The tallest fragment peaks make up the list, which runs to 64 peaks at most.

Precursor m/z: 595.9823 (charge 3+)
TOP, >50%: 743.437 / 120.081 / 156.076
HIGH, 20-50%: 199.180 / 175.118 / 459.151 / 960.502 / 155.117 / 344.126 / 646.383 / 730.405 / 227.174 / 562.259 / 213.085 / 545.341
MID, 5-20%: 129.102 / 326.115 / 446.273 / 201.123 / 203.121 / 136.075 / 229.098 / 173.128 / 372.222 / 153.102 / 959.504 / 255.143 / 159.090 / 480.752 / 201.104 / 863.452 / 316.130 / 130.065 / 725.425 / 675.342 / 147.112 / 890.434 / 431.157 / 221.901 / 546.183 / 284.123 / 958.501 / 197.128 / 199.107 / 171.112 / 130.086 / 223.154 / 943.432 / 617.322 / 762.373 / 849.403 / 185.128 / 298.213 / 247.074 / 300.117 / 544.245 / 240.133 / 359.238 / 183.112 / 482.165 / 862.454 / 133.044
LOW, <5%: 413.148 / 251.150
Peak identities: 175.118 [y1 +R], 359.238 [y3 +AL], 446.273 [y4 +S], 545.341 [y5 +V], 646.383 [y6 +T], 743.437 [y7 +P], 372.222 [y7²⁺], 227.174 [b2 +II], 298.213 [b3 +A], 725.425 [y7-H2O], 199.180 [a2], 300.117 [int(SPD)], 344.126 [int(PDM)], 431.157 [int(SPDM)], 459.151 [int(PDMD)]
Candidates:
1) IIASSPDMDLPTVSALR [confident, 99%]
Modified residues: none; Formula: C77H132N20O26S; Theoretical neutral mass: 1784.9342 Da; Share of listed intensity explained: 35%; Backbone bonds with an ion: 8 of 16; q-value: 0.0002; Protein: Pyrroline-5-carboxylate reductase 2 (Pycr2, Q922Q4); Residues: 30-46; Protein's organism: Mus musculus; Precursor neutral mass: 1784.925 Da

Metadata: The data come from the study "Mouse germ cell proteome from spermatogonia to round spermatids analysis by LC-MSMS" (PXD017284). The sample originates from Mus musculus. Conditions of this sample: material: male germ cells; fraction: fraction 3. The protease used was trypsin. Which instrument and fragmentation? Q Exactive HF and HCD.